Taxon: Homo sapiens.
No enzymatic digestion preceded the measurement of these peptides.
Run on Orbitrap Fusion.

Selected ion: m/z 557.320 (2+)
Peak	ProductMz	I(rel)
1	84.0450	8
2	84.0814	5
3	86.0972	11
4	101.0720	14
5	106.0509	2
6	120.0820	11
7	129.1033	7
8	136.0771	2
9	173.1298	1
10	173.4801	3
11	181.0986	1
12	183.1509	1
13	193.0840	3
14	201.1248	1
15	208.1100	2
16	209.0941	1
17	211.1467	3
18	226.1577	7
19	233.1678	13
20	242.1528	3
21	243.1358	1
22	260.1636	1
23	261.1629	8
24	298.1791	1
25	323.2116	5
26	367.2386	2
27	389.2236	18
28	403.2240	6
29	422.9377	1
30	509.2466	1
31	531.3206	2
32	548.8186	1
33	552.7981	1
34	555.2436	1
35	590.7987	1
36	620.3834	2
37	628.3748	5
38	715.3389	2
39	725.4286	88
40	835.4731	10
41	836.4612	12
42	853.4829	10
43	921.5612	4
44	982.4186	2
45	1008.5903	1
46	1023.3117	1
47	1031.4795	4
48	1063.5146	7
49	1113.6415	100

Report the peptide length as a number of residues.
Peptide length = 10 residues.

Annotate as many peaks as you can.
mz,ion
106.0509,y1
193.0840,y2
403.2240,y4
531.3206,y5
628.3748,y6
725.4286,y7
853.4829,y8
261.1629,b2
389.2236,b3
921.5612,b8
1008.5903,b9
835.4731,y8-H2O
836.4612,y8-NH3
233.1678,a2
1113.6415,parent
173.1298,LS-CO internal
183.1509,PL-CO internal
201.1248,LS internal
211.1467,PL internal
226.1577,PK internal
242.1528,LQ internal
298.1791,PLS internal
323.2116,PPK internal
620.3834,PPKPLS internal
84.0450,Imm-Q-NH3
84.0814,Imm-K-NH3
86.0972,Imm-L/I
101.0720,Imm-Q
120.0820,Imm-F

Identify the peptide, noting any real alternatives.
FLQPPKPLSS
Confidence in the match: 0.99

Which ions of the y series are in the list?
y1, y2, y4, y5, y6, y7 and y8.

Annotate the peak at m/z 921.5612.
m/z 921.5612 is b8: the first 8 residues (FLQPPKPL), charge 1+.

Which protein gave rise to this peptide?
SLAIN motif-containing protein 1 (SLAIN1, Q8ND83), residues 545 to 554.